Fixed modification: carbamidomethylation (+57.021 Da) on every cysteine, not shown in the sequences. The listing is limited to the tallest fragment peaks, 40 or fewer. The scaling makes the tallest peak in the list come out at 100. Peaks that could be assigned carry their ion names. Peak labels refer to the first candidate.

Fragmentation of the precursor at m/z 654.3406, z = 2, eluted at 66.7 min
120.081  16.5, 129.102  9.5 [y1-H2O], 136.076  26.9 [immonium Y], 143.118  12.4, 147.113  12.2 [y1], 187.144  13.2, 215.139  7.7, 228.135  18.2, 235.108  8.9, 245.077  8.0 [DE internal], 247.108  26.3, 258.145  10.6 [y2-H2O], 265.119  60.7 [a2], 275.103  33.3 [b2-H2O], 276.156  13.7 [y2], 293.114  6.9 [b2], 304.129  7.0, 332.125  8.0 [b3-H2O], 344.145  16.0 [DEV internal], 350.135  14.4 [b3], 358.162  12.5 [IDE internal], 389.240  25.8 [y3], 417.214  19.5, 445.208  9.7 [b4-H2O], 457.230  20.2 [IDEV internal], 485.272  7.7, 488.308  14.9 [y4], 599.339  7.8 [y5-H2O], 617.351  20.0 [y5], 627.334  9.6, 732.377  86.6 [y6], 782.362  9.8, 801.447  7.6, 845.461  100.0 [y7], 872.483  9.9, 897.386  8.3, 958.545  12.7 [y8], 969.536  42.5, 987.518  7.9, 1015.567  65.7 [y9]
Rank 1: EYGLIDEVLEK [0.99]
Monoisotopic mass: 1306.6656 Da
Precursor error: +0.8 ppm
Bonds covered: 9 of 10
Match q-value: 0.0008
Neutral mass: 1306.667 Da
Order not fixed by the main ion series: E1-Y2

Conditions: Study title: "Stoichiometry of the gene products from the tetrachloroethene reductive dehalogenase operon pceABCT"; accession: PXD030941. Proteins were cut into peptides with trypsin. Instrument | Orbitrap Exploris 480.